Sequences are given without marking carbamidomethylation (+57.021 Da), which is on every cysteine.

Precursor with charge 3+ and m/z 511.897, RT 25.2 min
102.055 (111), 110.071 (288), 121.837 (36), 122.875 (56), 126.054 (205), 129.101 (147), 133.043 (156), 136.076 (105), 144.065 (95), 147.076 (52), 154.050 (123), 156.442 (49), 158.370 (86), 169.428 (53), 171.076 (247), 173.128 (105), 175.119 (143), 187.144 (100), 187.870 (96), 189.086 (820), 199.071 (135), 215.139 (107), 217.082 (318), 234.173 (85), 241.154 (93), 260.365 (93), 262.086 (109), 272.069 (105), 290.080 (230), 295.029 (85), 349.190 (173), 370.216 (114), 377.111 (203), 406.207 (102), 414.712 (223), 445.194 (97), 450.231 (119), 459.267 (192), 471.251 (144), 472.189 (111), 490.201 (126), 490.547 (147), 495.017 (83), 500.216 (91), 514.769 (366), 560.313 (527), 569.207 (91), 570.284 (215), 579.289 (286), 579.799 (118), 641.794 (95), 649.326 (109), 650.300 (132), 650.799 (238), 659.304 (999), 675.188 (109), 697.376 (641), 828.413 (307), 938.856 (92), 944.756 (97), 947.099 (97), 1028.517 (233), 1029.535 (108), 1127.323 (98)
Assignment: SECESLMHTGQVR
Match confidence: very strong
Mods: only the fixed ones
Chemical formula: C60H100N20O23S2
Intensity explained: 60%
Residues whose order the peaks leave open: S1-E2, G10-V12
Explained peaks:
175.119: y1
459.267: y4
560.313: y5
697.376: y6
349.190: y6^2+
828.413: y7
414.712: y7^2+
471.251: y8^2+
514.769: y9^2+
579.289: y10^2+
659.304: y11^2+
217.082: b2
377.111: b3
570.284: y10-18^2+
650.300: y11-18^2+
199.071: b2-18
189.086: a2
262.086: internal-EC-28
272.069: internal-EC-18
290.080: internal-EC
102.055: imm E
110.071: imm H
133.043: imm C(cam)

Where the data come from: Experimental condition: run type: standard. Peptide fragmentation: HCD. The sample consists of synthetic peptides.